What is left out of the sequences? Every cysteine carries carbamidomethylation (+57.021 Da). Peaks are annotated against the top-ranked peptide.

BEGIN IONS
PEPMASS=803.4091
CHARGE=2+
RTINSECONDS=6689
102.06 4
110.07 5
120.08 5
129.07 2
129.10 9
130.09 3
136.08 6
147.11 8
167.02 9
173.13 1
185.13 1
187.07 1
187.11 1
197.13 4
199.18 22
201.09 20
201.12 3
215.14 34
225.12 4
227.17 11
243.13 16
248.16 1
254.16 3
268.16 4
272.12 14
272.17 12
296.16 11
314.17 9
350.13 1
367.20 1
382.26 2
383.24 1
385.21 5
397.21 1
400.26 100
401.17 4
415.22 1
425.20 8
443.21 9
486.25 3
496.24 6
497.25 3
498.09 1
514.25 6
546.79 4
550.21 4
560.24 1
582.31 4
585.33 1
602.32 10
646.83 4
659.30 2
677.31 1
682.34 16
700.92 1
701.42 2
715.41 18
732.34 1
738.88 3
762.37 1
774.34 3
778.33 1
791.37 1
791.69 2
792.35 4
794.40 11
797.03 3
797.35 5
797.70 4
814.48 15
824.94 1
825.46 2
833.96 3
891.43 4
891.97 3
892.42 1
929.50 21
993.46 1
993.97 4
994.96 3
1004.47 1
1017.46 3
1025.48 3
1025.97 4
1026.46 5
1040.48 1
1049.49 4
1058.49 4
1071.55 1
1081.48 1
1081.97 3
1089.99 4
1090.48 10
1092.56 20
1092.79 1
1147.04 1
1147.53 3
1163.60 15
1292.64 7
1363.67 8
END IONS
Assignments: y1 +K at 147.11; y3 +PR at 400.26; y5 +SD at 602.32; y6 +L at 715.41; y7 +V at 814.48; y8 +D at 929.50; y9 +Y at 1092.56; y9++ at 546.79; y10 +A at 1163.60; y10++ at 582.31; y11 +E at 1292.64; y11++ at 646.83; y12 +A at 1363.67; y12++ at 682.34; y13++ +I at 738.88; b2 +EI at 243.13; b3 +A at 314.17; b4 +E at 443.21; b5 +A at 514.25; b6 +Y at 677.31; b7 +D at 792.35; y1-H2O at 129.10; y1-NH3 at 130.09; y3-H2O at 382.26; y3-NH3 at 383.24; b2-H2O at 225.12; b3-H2O at 296.16; b4-H2O at 425.20; b5-H2O at 496.24; b6-H2O at 659.30; a1 at 102.06; a2 at 215.14; a4 at 415.22; a5 at 486.25; prec-H2O++ at 794.40; internal-LS-CO at 173.13; internal-IA at 185.13; internal-AE at 201.09; internal-LS at 201.12; internal-PR at 254.16; internal-AEA at 272.12; internal-AYD at 350.13; immonium Y at 136.08
Interpretation: EIAEAYDVLSDPRK (very strong, 99%)
Mods: none; Calculated mass: 1604.8046 Da; Error: -0.6 ppm; Share of listed intensity explained: 70%; Precursor neutral mass: 1604.804 Da

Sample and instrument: Origin (species): Homo sapiens. Experimental condition: material: colorectal tissue, microdissected cells (FFPE); clinical group: adenoma. Cleaved with trypsin. For these spectra the fragmentation method was HCD.